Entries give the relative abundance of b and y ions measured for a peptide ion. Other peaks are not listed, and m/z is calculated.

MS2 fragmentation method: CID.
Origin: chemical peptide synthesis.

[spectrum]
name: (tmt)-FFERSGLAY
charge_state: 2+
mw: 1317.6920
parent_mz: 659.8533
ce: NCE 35
ProductMz|RelativeIntensity|annotation
253.118|0.100|y2+
377.239|0.275|b1+
405.229|0.250|b4++
448.745|0.100|b5++
477.256|0.150|b6++
510.256|0.025|y5+
524.307|0.250|b2+
533.798|0.575|b7++
569.316|1.000|b8++
653.350|0.225|b3+
666.357|0.400|y6+
795.400|0.150|y7+
809.451|0.050|b4+
942.468|0.650|y8+
953.504|0.050|b6+
1066.588|0.125|b7+
1137.625|0.075|b8+

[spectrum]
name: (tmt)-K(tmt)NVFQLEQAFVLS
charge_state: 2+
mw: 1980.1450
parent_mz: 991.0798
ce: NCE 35
ProductMz|RelativeIntensity|annotation
594.879|0.020|b6++
659.400|0.100|b7++
723.429|0.290|b8++
758.948|0.690|b9++
800.539|0.020|b3+
832.482|0.890|b10++
882.016|1.000|b11++
938.558|0.400|b12++
947.608|0.020|b4+
1075.666|0.030|b5+
1188.750|0.030|b6+
1317.793|0.040|b7+
1445.852|0.020|b8+
1516.889|0.020|b9+

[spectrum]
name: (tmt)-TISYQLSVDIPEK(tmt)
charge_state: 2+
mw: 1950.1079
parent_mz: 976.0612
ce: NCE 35
ProductMz|RelativeIntensity|annotation
331.218|0.050|b1+
376.276|0.230|y1+
444.302|0.100|b2+
505.318|0.040|y2+
531.334|0.100|b3+
602.371|0.990|y3+
694.397|0.090|b4+
710.898|0.040|y10++
715.455|0.910|y4+
822.456|0.330|b5+
830.482|0.260|y5+
929.551|0.110|y6+
935.540|0.340|b6+
1016.583|0.270|y7+
1022.572|0.160|b7+
1121.640|0.080|b8+
1129.667|0.140|y8+
1236.667|1.000|b9+
1257.725|0.070|y9+
1349.751|0.470|b10+
1420.788|0.050|y10+
1507.821|0.100|y11+
1575.847|0.060|b12+
1620.905|0.030|y12+

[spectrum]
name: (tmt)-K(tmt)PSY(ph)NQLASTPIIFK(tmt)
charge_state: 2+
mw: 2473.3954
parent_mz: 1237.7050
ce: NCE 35
ProductMz|RelativeIntensity|annotation
376.276|0.150|y1+
523.344|0.280|y2+
587.428|1.000|b1+
636.428|0.250|y3+
684.481|0.020|b2+
685.368|0.050|b7++
720.886|0.050|b8++
730.937|0.040|y11++
749.512|0.080|y4+
771.513|0.070|b3+
846.565|0.780|y5+
852.452|0.020|y12++
863.453|0.010|b11++
919.995|0.040|b12++
944.495|0.060|y14++
947.613|0.210|y6+
976.537|0.070|b13++
1014.543|0.060|b4+
1034.645|0.270|y7+
1050.071|0.250|b14++
1105.682|0.240|y8+
1128.585|0.100|b5+
1218.766|0.100|y9+
1256.644|0.110|b6+
1346.824|0.070|y10+
1369.728|0.200|b7+
1440.765|0.220|b8+
1460.867|0.060|y11+
1527.797|0.050|b9+
1628.845|0.030|b10+
1703.897|0.020|y12+
1725.898|0.020|b11+
1790.929|0.160|y13+
1838.982|0.140|b12+
1887.982|0.590|y14+
1952.066|0.150|b13+

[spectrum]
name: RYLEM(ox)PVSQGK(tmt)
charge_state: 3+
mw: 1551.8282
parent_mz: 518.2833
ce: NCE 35
ProductMz|RelativeIntensity|annotation
281.653|0.070|b4++
324.698|0.190|y4++
355.171|0.020|b5++
376.276|0.070|y1+
403.697|0.020|b6++
422.758|0.230|y6++
433.256|0.420|b3+
453.231|1.000|b7++
496.747|0.790|b8++
560.797|0.150|y8++
561.356|0.290|y3+
562.298|0.070|b4+
589.287|0.110|b10++
617.339|0.010|y9++
648.388|0.570|y4+
698.871|0.020|y10++
709.334|0.140|b5+
905.455|0.130|b7+
992.487|0.030|b8+

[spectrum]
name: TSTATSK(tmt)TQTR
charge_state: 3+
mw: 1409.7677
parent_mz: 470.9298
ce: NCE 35
ProductMz|RelativeIntensity|annotation
189.087|0.077|b2+
276.167|0.051|y2+
361.172|0.026|b4+
404.225|0.051|y3+
431.769|0.051|y5++
453.758|0.179|b7++
505.273|0.128|y4+
525.809|0.410|y7++
561.327|0.179|y8++
568.311|0.077|b9++
611.851|1.000|y9++
655.367|0.051|y10++

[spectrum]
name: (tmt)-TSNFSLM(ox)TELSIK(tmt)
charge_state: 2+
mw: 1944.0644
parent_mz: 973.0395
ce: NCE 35
ProductMz|RelativeIntensity|annotation
331.218|0.136|b1+
376.276|1.000|y1+
418.250|0.119|b2+
489.360|0.288|y2+
532.293|0.203|b3+
576.392|0.475|y3+
679.361|0.356|b4+
689.476|0.508|y4+
707.397|0.085|y10++
766.393|0.407|b5+
818.518|0.288|y5+
879.477|0.458|b6+
919.566|0.695|y6+
1026.513|0.288|b7+
1066.602|0.220|y7+
1127.560|0.102|b8+
1179.686|0.136|y8+
1256.603|0.424|b9+
1266.718|0.271|y9+
1369.687|0.373|b10+
1413.786|0.119|y10+
1456.719|0.271|b11+
1527.829|0.085|y11+
1569.803|0.288|b12+
1614.861|0.068|y12+

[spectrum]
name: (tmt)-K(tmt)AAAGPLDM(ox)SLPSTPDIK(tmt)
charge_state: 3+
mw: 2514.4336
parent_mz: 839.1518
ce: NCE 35
ProductMz|RelativeIntensity|annotation
376.276|0.090|y1+
400.773|0.020|b4++
401.747|0.010|y5++
429.284|0.020|b5++
489.360|0.170|y2+
493.790|0.150|y7++
534.352|0.030|b7++
550.332|0.040|y8++
587.428|0.010|b1+
591.866|0.450|b8++
604.387|0.030|y3+
658.465|0.020|b2+
665.384|0.120|b9++
667.365|0.040|y10++
701.440|0.360|y4+
708.900|0.330|b10++
724.879|0.030|y11++
729.502|0.030|b3+
765.442|1.000|b11++
800.539|0.050|b4+
802.487|0.070|y5+
813.968|0.060|b12++
857.561|0.080|b5+
858.458|0.030|y14++
889.519|0.070|y6+
893.977|0.010|y15++
908.008|0.190|b14++
986.572|0.980|y7+
1014.048|0.090|b16++
1067.698|0.020|b7+
1070.590|0.030|b17++
1099.656|0.030|y8+
1182.725|0.020|b8+
1186.688|0.030|y9+
1329.760|0.010|b9+
1333.724|0.070|y10+
1416.792|0.020|b10+
1448.750|0.020|y11+
1529.876|0.070|b11+

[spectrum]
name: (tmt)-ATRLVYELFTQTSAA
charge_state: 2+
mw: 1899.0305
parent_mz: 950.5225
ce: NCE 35
ProductMz|RelativeIntensity|annotation
301.207|0.012|b1+
349.172|0.024|y4+
402.255|0.012|b2+
477.230|0.024|y5+
531.811|0.268|b7++
558.356|0.073|b3+
578.278|0.037|y6+
588.353|0.244|b8++
661.887|0.415|b9++
671.440|0.073|b4+
712.411|0.378|b10++
725.346|0.037|y7+
770.509|0.366|b5+
776.440|0.902|b11++
800.422|0.024|y14++
826.964|1.000|b12++
838.430|0.061|y8+
870.480|0.805|b13++
905.999|0.659|b14++
933.572|0.232|b6+
1062.615|0.634|b7+
1130.536|0.037|y10+
1175.699|0.585|b8+
1322.767|0.683|b9+
1423.815|0.293|b10+
1498.790|0.024|y13+
1551.873|0.195|b11+
1599.838|0.037|y14+
1652.921|0.049|b12+

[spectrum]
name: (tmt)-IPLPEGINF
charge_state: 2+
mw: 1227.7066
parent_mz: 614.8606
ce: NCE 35
ProductMz|RelativeIntensity|annotation
280.129|0.366|y2+
343.254|0.183|b1+
393.213|0.032|y3+
440.307|0.032|b2+
450.235|0.215|y4+
553.391|0.838|b3+
579.277|0.107|y5+
650.444|0.022|b4+
676.330|0.538|y6+
779.486|0.194|b5+
789.414|0.011|y7+
836.508|0.301|b6+
886.467|0.172|y8+
949.592|1.000|b7+
1063.635|0.065|b8+

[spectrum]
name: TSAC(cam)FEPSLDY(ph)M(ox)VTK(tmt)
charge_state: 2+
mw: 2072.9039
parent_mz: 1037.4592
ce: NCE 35
ProductMz|RelativeIntensity|annotation
376.276|0.140|y1+
420.155|0.020|b4+
477.323|0.100|y2+
567.223|0.030|b5+
576.392|0.060|y3+
641.304|0.010|y8++
689.830|0.110|y9++
696.266|0.160|b6+
723.427|0.030|y4+
754.351|0.040|y10++
793.319|0.020|b7+
827.885|0.070|y11++
880.351|0.080|b8+
907.901|0.080|y12++
943.419|0.150|y13++
966.457|0.150|y5+
986.935|0.020|y14++
993.435|0.200|b9+
1081.484|0.170|y6+
1108.462|0.040|b10+
1194.568|0.040|y7+
1281.600|0.090|y8+
1351.491|0.010|b11+
1378.653|1.000|y9+
1498.527|0.010|b12+
1507.695|0.060|y10+
1597.595|0.030|b13+
1654.764|0.030|y11+
1698.643|0.020|b14+

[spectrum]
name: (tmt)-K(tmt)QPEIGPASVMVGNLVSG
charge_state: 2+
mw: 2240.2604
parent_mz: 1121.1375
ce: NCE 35
ProductMz|RelativeIntensity|annotation
587.428|0.150|b1+
645.357|0.020|y7+
683.908|0.260|b9++
715.487|0.280|b2+
733.443|0.270|b10++
776.397|0.040|y8+
798.963|0.600|b11++
812.539|0.010|b3+
848.497|0.850|b12++
875.466|0.020|y9+
877.008|0.250|b13++
934.029|0.850|b14++
941.582|0.250|b4+
962.498|0.020|y10+
990.571|1.000|b15++
1033.535|0.020|y11+
1040.105|0.610|b16++
1054.666|0.410|b5+
1083.621|0.450|b17++
1111.688|0.040|b6+
1187.609|0.060|y13+
1208.740|0.010|b7+
1279.777|0.130|b8+
1300.693|0.020|y14+
1366.809|0.080|b9+
1465.878|0.240|b10+
1526.788|0.070|y16+
1596.918|0.160|b11+
1695.987|0.110|b12+
1753.008|0.030|b13+